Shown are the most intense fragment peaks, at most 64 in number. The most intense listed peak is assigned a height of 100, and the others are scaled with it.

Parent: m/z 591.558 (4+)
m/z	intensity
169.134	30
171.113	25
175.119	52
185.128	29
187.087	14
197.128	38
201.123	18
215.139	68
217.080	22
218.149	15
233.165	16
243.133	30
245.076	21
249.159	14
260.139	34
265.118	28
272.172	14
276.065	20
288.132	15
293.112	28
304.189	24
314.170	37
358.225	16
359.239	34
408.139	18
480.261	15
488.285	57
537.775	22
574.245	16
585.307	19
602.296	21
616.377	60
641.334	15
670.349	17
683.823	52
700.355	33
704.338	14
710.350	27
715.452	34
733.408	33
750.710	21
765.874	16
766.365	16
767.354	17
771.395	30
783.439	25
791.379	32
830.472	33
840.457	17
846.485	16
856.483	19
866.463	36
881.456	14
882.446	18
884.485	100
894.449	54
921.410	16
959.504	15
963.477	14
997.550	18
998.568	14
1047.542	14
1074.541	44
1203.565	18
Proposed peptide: LGLLRDDTIYEDEDVKEAIR
Reliability: secure
Chemical formula: C102H167N27O37 | Intensity explained: 59% | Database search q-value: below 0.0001 | Measured neutral mass: 2362.203 Da
Matched peaks:
169.134	30	?
171.113	25	b2+
175.119	52	y1+
185.128	29	int. AI
187.087	14	?
197.128	38	int. TI-H2O
201.123	18	?
215.139	68	int. TI
217.080	22	int. DT
218.149	15	?
233.165	16	?
243.133	30	?
245.076	21	int. ED
249.159	14	?
260.139	34	?
265.118	28	int. YE-CO
272.172	14	?
276.065	20	?
288.132	15	?
293.112	28	int. YE
304.189	24	?
314.170	37	int. EAI
358.225	16	y6++
359.239	34	y3+
408.139	18	int. YED
480.261	15	y8++
488.285	57	y4+
537.775	22	y9++
574.245	16	?
585.307	19	?
602.296	21	y10++
616.377	60	y5+
641.334	15	?
670.349	17	?
683.823	52	y11++
700.355	33	?
704.338	14	?
710.350	27	?
715.452	34	y6+
733.408	33	?
750.710	21	y19+++
765.874	16	?
766.365	16	?
767.354	17	?
771.395	30	?
783.439	25	b7+
791.379	32	?
830.472	33	y7+
840.457	17	?
846.485	16	?
856.483	19	a8+
866.463	36	b8-H2O+
881.456	14	?
882.446	18	?
884.485	100	b8+
894.449	54	?
921.410	16	?
959.504	15	y8+
963.477	14	?
997.550	18	b9+
998.568	14	?
1047.542	14	?
1074.541	44	y9+
1203.565	18	y10+

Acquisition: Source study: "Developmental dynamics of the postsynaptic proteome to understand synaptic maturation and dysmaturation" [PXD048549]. Organisms in this study: Callithrix jacchus and Mus musculus. Sample details: health: normal; time: adult; extract: postsynaptic density fraction. Protease used: trypsin. Instrument and fragmentation method: Q Exactive HF-X, HCD.